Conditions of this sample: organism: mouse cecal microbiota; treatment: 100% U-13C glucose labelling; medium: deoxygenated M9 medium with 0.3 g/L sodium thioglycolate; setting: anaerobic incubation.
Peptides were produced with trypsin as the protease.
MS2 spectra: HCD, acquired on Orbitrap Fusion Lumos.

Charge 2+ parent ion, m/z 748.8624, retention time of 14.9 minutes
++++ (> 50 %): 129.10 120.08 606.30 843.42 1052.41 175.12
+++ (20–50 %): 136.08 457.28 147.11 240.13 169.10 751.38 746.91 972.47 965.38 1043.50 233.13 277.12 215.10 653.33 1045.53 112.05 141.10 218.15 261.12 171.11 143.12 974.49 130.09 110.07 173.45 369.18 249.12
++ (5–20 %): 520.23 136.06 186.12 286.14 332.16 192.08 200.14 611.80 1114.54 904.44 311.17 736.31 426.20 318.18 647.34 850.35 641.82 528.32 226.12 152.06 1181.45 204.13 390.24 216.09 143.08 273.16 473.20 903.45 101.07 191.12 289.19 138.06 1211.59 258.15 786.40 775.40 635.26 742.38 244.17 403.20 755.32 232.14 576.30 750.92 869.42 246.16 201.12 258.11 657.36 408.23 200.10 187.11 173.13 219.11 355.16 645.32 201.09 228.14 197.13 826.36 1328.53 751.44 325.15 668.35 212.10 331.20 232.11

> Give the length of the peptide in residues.
16 amino acid residues.

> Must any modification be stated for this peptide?
No, none.

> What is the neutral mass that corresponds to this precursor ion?
1495.710 Da; that is (m/z − 1.00728) times 2.

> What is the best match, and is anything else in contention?
VDAPAAEGEEAPAAAK
Estimated probability: 99%

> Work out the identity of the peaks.
147.11: y1; 218.15: y2; 289.19: y3; 457.28: y5; 528.32: y6; 657.36: y7; 786.40: y8; 843.42: y9; 972.47: y10; 1043.50: y11; 1114.54: y12; 1211.59: y13; 606.30: y13++; 641.82: y14++; 215.10: b2; 286.14: b3; 129.10: y1-H2O; 130.09: y1-NH3; 200.14: y2-H2O; 201.12: y2-NH3; 187.11: a2; 258.15: a3; 240.13: internal APA; 258.11: internal AEG; 311.17: internal APAA; 355.16: internal DAPA; 369.18: internal PAAE; 426.20: internal PAAEG

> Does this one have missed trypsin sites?
None present.